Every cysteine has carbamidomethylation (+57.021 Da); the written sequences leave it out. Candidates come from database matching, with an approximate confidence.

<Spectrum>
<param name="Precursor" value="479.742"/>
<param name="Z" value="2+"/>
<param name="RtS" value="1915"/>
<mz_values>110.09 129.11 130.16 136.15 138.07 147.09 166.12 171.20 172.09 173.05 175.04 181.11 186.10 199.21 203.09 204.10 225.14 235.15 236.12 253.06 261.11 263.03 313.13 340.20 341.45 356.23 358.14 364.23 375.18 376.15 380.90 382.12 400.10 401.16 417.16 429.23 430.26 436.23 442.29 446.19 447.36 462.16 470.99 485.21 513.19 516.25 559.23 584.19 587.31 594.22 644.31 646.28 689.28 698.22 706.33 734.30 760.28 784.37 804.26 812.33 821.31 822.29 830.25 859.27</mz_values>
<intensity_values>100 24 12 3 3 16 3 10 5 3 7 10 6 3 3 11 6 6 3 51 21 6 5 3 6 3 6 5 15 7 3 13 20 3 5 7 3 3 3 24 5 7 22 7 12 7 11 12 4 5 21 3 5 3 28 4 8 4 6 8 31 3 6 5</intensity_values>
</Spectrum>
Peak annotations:
253.06 → b(2)
821.31 → y(8)
706.33 → y(7)
446.19 → y(5)
129.11 → y(1)-H2O
470.99 → precursor-H2O^2
261.11 → y(3)
400.10 → b(3)
147.09 → y(1)
375.18 → y(4)
382.12 → b(3)-H2O
584.19 → b(5)
513.19 → b(4)
204.10 → y(2)
559.23 → y(6)
812.33 → b(8)
485.21 → a(4)
429.23 → y(5)-NH3
225.14 → a(2)
358.14 → y(4)-NH3
186.10 → y(2)-H2O
447.36 → y(5)+i
689.28 → y(7)-NH3
784.37 → a(8)
401.16 → b(3)+i
822.29 → y(8)+i
698.22 → b(6)
ID: HDFIANGGK
Est. probability: 0.99
PTMs: none
Calculated monoisotopic mass: 957.4668 Da
Observed mass: 957.469 Da

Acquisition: The origin of the sample is Salmonella phage SPN3US. Conditions of this sample: material: cells; medium: M9CA medium with glucose. Digestion enzyme: trypsin. MS instrument: Orbitrap Fusion Lumos. The fragment scans are low resolution (about ±0.5 m/z).